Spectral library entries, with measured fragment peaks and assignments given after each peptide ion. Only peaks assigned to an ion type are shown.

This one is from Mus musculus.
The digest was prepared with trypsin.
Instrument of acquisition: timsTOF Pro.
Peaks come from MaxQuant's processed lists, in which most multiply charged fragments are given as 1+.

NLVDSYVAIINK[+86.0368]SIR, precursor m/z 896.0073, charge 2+
228.134 4 b2
327.202 4 b3
375.235 5 y3
442.225 2 b4
529.259 3 b5
589.369 3 y4
664.329 5 a6
674.314 13 b6-H2O
692.324 10 b6
703.408 24 y5
774.367 4 b7-NH3
791.392 28 b7
816.494 32 y6
845.402 5 b8-NH3
862.432 14 b8
929.574 25 y7
958.499 2 b9-NH3
975.512 13 b9
1000.614 19 y8
1088.605 7 b10
1099.685 16 y9
1262.754 5 y10
1464.811 4 y12
1790.998 100 precursor
Confidence: 90%

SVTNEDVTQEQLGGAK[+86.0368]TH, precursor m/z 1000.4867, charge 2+
471.256 3 y3
531.240 2 b5
599.321 2 y5
646.267 4 b6
656.340 8 y6
727.321 1 b7-H2O
728.313 2 b7-NH3
745.342 3 b7
769.423 1 y7
829.372 2 b8-NH3
898.924 1 y16-NH3(2+)
907.438 1 y16(2+)
947.948 1 y17-H2O(2+)
974.443 4 b9
1026.520 5 y9
1103.489 3 b10
1154.573 2 y10
1255.632 4 y11
1712.823 1 y15
1999.959 100 precursor
Confidence: 90%